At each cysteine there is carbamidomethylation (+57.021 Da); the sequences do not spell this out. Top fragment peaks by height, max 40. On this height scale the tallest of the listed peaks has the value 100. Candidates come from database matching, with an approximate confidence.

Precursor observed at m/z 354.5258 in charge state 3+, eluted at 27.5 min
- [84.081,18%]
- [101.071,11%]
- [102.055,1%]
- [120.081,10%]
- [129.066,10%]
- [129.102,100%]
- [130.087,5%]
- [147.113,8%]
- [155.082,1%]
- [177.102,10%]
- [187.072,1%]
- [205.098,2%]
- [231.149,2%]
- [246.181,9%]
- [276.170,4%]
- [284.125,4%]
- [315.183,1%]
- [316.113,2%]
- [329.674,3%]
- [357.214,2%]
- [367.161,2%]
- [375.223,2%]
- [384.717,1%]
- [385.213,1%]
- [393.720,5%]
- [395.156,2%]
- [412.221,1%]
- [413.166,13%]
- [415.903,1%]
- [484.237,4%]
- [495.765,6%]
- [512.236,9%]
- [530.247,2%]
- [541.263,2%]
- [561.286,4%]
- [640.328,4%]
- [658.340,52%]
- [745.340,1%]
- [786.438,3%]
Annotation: 129.102: y1-18, 658.340: y6, 84.081: imm(K-17), 413.166: int. PGEE, 101.071: a2, 177.102: int. GF-28, 120.081: imm(F), 129.066: b2, 246.181: y2, 512.236: int. PGEEV, 147.113: y1, 495.765: y9^2, 393.720: y7^2, 130.087: y1-17, 276.170: int. FK, 640.328: y6-18, 561.286: y5, 284.125: int. PGE, 786.438: y7, 329.674: y6^2, 357.214: y3-18, 375.223: y3, 205.098: int. GF, 316.113: int. GEE, 102.055: imm(E), 155.082: int. PG, 385.213: y7-17^2, 384.717: y7-18^2, 412.221: int. KPGE, 187.072: int. GE
Assignment: AGFKPGEEVK
Assignment confidence: almost certain, 99%
Calculated mass: 1060.5553 Da | Precursor error: +0.2 ppm | Bonds covered: 8 of 9 | Protein's organism: Bacillus atrophaeus | Precursor neutral mass: 1060.556 Da | Stretches of unproven order: G6-E7

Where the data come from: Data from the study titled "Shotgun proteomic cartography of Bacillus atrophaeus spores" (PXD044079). The sample was taken from Bacillus atrophaeus ATCC 9372. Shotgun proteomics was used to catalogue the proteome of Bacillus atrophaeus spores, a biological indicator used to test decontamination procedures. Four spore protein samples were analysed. Recorded for this sample: strain: ATCC 9372; material: spores; extract: SDS-PAGE single band, trypsin digest. Proteins were subjected to digestion with trypsin. Recorded on Q Exactive HF.